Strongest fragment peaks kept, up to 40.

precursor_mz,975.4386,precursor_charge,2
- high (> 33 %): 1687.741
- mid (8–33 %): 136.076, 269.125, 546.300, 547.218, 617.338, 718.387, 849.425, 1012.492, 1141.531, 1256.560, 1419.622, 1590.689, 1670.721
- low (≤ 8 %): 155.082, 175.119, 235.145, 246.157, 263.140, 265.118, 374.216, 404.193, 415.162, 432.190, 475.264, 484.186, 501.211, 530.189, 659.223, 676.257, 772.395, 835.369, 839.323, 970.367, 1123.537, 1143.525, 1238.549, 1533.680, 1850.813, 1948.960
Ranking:
1. VYPGNYDEYMTAATQAR - 99%
Mods: none
Monoisotopic mass: 1948.8625 Da
Precursor error: +0.1 ppm
Share of listed intensity explained: 91%
Backbone bonds with an ion: 16 of 16
Residues whose order the peaks leave open: none
Annotation: [(1687.741, "y15"), (1256.560, "y11"), (1012.492, "y9"), (849.425, "y8"), (718.387, "y7"), (1141.531, "y10"), (547.218, "internal-PGNYD"), (1670.721, "y15-17"), (1419.622, "y12"), (269.125, "internal-PGN"), (1590.689, "y14"), (617.338, "y6"), (546.300, "y5"), (136.076, "immonium Y"), (235.145, "a2"), (432.190, "internal-YPGN"), (1850.813, "y16"), (475.264, "y4"), (1533.680, "y13"), (835.369, "y15-18^2"), (263.140, "b2"), (676.257, "internal-PGNYDE"), (155.082, "internal-PG"), (175.119, "y1"), (374.216, "y3"), (246.157, "y2"), (1238.549, "y11-18")]

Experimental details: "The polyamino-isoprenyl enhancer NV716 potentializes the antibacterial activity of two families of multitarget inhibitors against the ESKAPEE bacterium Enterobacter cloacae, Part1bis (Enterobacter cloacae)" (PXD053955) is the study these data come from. Organism: Enterobacter cloacae. enzyme=trypsin. Acquisition was done on Q Exactive Plus. Multiply charged fragments may be listed at their singly charged m/z, since the data were charge-deconvoluted.